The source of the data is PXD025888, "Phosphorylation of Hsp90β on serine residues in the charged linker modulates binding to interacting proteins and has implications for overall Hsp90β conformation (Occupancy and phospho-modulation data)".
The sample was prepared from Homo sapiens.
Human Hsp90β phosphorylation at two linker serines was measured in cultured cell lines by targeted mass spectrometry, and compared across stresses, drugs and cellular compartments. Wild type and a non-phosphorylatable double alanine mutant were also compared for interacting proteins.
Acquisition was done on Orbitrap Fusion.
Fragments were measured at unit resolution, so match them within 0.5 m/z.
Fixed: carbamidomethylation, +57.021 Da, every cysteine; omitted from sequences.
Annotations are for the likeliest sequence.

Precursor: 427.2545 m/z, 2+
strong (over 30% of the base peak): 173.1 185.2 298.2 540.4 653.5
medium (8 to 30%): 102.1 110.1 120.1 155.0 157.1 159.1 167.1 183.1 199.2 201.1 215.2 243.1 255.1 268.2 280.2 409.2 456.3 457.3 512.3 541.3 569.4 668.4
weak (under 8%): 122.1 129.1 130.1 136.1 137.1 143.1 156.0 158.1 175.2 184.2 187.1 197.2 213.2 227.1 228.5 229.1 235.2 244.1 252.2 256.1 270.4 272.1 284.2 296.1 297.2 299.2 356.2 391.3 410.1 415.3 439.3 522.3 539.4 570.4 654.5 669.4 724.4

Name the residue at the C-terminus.
R, arginine.

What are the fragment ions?
185.2 y1 +R(+10.01); 298.2 y2 +L; 540.4 y4 +IE; 653.5 y5 +I; 724.4 y6 +A; 201.1 b2 +EA; 167.1 y1-H2O; 280.2 y2-H2O; 522.3 y4-H2O; 183.1 b2-H2O; 296.1 b3-H2O; 102.1 a1; 173.1 a2; 409.2 b4-H2O or y3-H2O; 541.3 y4 isotope; 654.5 y5 isotope

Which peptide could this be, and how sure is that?
#1 EAIIELR(+10.01), probability 0.99

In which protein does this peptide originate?
RalA-binding protein 1 (RALBP1, Q15311), residues 582 to 588.